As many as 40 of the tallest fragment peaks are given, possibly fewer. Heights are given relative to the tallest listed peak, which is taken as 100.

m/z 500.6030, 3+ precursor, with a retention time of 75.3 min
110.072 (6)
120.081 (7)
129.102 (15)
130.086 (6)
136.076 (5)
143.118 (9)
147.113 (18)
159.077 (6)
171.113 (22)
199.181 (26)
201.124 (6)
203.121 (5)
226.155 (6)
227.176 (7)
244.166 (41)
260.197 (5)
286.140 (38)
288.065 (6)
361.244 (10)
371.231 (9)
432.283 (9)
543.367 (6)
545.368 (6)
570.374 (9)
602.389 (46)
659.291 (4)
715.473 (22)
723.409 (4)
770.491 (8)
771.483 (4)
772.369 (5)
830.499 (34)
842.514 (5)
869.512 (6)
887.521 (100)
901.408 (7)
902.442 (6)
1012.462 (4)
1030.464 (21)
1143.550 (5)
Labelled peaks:
mz,ion
147.11,y1 +K
244.17,y2 +P
902.44,y8
227.18,b2 +LL
129.10,y1-H2O
130.09,y1-NH3
226.16,y2-H2O
199.18,a2
Rank 1: LLEEICNLGRDPK, fairly high
Molecular formula: C64H110N18O21S; Bond coverage: 4 of 12; Protein match: E3 ubiquitin-protein ligase HUWE1 (Huwe1, Q7TMY8); Residues: 684-696; Precursor neutral mass: 1498.787 Da; Order taken from the database: E3-I5, C6-D11

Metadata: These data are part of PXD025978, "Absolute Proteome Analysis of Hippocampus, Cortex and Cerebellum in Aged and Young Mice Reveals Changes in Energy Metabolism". The sample was obtained from Mus musculus. The sample: strain: C57BL/10J; extract: SDS lysate, MED FASP LysC and trypsin digest. Digest: trypsin. Spectra from Q Exactive HF, fragmentation method HCD.